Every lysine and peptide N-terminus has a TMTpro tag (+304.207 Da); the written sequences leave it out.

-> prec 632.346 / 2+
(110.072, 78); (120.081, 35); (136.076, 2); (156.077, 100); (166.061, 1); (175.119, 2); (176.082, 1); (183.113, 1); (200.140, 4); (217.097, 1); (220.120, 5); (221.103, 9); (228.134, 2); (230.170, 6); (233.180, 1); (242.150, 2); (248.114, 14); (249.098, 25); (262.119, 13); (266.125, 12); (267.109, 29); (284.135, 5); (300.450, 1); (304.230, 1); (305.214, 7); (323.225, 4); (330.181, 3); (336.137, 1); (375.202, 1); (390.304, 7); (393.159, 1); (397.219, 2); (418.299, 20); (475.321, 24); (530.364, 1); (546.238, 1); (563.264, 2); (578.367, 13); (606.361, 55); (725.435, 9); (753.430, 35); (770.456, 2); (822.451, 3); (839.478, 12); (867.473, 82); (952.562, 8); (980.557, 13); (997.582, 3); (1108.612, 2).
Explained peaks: 156.077 -> y(1), 867.473 -> b(5), 110.072 -> immonium H, 606.361 -> b(3), 120.081 -> immonium F, 753.430 -> b(4), 267.109 -> y(2)-17, 475.321 -> b(2), 418.299 -> b(1), 980.557 -> b(6), 578.367 -> a(3), 262.119 -> int(FN), 266.125 -> y(2)-18, 839.478 -> a(5), 725.435 -> a(4), 952.562 -> a(6), 390.304 -> a(1), 305.214 -> whole tag, 284.135 -> y(2), 200.140 -> int(NI-28), 1108.612 -> b(7), 397.219 -> y(3), 228.134 -> int(NI), 242.150 -> int(IQ), 393.159 -> int(MFN), 375.202 -> int(FNI), 336.137 -> int(GMF)
Assignment: LGMFNIQH - 99%
Mods: only the fixed ones | Protein: Alpha-1-antitrypsin (SERPINA1, P01009) | Organism: Homo sapiens | Observed mass: 1262.677 Da | Termini: one end was not made by the enzyme | Residues whose order the peaks leave open: none

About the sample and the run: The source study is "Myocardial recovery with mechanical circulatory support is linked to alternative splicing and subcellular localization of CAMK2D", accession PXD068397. The sample material stems from Homo sapiens. Proteins were cut into peptides with trypsin. The instrument used was Q Exactive HF-X. Where isotope peaks gave a fragment's charge, it was converted to its singly charged m/z.